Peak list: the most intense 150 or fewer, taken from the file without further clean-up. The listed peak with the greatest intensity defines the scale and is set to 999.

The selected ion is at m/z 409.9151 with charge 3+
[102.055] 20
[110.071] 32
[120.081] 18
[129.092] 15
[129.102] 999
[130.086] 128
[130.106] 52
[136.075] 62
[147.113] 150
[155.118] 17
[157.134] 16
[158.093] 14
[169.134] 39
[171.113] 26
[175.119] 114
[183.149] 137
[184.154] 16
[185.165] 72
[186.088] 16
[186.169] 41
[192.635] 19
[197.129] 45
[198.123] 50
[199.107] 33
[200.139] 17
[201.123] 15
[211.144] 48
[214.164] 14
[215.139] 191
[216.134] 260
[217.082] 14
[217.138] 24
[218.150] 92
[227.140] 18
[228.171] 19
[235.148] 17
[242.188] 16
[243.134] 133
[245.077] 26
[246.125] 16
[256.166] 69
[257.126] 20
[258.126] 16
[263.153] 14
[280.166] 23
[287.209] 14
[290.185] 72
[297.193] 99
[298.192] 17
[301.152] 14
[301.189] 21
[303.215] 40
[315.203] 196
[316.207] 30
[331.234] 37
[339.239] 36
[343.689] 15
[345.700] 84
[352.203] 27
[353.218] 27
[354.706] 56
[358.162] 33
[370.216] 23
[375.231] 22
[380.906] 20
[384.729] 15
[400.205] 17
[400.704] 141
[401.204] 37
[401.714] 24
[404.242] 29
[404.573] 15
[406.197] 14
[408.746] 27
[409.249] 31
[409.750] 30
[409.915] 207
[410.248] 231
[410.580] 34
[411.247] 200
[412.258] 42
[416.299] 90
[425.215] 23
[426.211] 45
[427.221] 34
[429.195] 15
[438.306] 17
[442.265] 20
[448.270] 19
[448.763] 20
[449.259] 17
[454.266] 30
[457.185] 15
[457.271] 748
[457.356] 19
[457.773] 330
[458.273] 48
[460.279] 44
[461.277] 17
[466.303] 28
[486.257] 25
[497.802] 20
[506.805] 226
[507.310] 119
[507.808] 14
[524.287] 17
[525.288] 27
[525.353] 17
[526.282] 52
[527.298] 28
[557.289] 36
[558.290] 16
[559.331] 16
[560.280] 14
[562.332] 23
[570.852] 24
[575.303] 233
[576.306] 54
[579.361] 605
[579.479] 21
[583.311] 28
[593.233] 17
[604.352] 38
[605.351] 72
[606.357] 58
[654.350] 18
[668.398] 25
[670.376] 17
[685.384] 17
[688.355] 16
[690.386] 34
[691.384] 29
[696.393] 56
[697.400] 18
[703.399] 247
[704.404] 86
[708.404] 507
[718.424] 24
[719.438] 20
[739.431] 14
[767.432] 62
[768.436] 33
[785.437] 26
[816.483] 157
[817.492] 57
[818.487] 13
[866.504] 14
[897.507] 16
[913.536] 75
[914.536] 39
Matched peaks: 102.055 is immonium E, 129.102 is y1-H2O, 130.086 is y1-NH3, 130.106 is y1-H2O isotope, 147.113 is y1, 198.123 is b2-H2O, 199.107 is b2-NH3, 200.139 is y2-H2O, 201.123 is y2-NH3, 216.134 is b2, 217.138 is b2 isotope, 218.150 is y2, 287.209 is a3, 297.193 is b3-H2O, 315.203 is b3, 316.207 is b3 isotope, 331.234 is y3, 339.239 is internal PLK, 343.689 is y6-NH3++, 352.203 is y6++, 358.162 is internal DEL, 380.906 is y10+++, 404.242 is prec-NH3+++, 404.573 is prec-NH3+++ isotope, 409.915 is prec+++, 410.248 is prec+++ isotope, 410.580 is prec+++ 2nd isotope, 412.258 is b4, 429.195 is internal DELA, 438.306 is internal KVPL, 442.265 is y4-H2O, 448.270 is y8-H2O++, 448.763 is y8-NH3++, 454.266 is internal PLKD, 457.271 is y8++, 457.773 is y8++ isotope, 458.273 is y8++ 2nd isotope, 460.279 is y4, 486.257 is internal LKDE, 497.802 is y9-H2O++, 506.805 is y9++, 507.310 is y9++ isotope, 507.808 is y9++ 2nd isotope, 557.289 is y5-H2O, 558.290 is y5-H2O isotope, 570.852 is y10++, 575.303 is y5, 576.306 is y5 isotope, 583.311 is internal PLKDE, 685.384 is y6-H2O, 696.393 is internal PLKDEL, 697.400 is internal PLKDEL isotope, 703.399 is y6, 704.404 is y6 isotope, 816.483 is y7, 817.492 is y7 isotope, 897.507 is b8, 913.536 is y8, 914.536 is y8 isotope
Likeliest peptide: SKVPLKDELAK
Probability correct: 0.99
Modified residues: none
Elemental formula: C55H98N14O17
Cleavages seen: 10 of 10
Taxon: Akkermansia muciniphila
Order taken from the database: none

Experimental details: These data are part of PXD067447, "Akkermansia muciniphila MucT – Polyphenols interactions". The sample originates from Akkermansia muciniphila ATCC BAA-835. Sample details: strain: MucT (ATCC BAA-835); material: cells; medium: basal medium; treatment: vehicle control; time: 12 h. Proteins were proteolysed with trypsin. The instrument was Orbitrap Exploris 480, and the fragmentation method was HCD.